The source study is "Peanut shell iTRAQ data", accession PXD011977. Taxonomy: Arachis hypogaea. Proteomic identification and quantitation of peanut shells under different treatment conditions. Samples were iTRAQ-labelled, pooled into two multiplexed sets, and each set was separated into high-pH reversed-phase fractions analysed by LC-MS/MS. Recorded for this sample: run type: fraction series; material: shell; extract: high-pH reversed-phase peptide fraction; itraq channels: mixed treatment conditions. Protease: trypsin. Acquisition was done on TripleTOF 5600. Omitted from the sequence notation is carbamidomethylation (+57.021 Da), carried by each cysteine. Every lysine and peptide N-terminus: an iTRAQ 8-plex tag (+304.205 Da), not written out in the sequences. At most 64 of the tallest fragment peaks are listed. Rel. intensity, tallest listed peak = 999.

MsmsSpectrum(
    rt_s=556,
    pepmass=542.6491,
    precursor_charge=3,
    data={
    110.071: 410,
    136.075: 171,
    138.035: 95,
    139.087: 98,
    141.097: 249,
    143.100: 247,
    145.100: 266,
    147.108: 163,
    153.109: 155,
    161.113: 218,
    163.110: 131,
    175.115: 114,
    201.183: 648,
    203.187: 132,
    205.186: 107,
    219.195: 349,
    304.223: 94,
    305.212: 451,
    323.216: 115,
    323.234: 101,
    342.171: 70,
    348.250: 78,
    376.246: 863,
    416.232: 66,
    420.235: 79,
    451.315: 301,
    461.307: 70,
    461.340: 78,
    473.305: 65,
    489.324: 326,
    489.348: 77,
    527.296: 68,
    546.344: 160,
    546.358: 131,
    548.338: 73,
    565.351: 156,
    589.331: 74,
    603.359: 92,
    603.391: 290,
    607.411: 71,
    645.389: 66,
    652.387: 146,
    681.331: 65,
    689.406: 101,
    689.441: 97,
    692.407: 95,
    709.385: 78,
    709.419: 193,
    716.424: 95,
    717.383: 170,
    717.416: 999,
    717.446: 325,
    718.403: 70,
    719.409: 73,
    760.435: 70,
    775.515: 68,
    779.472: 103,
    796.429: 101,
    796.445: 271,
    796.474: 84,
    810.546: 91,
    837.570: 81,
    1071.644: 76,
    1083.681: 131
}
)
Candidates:
* ALGGNISGSNK [firm]
Molecular formula: C55[13C]14H120N20[15N]2O22
Matched intensity: 36%
Bond coverage: 9 of 10
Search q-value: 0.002
Measured neutral mass: 1624.925 Da
Residues whose order the peaks leave open: G4-N5
Annotation:
  717.416 b5
  376.246 b1
  305.212 tag ion
  489.324 b2
  451.315 y1
  796.445 y5
  709.419 y4
  565.351 y2
  652.387 y3
  546.358 b3
  348.250 a1
  461.340 a2
  548.338 y2-NH3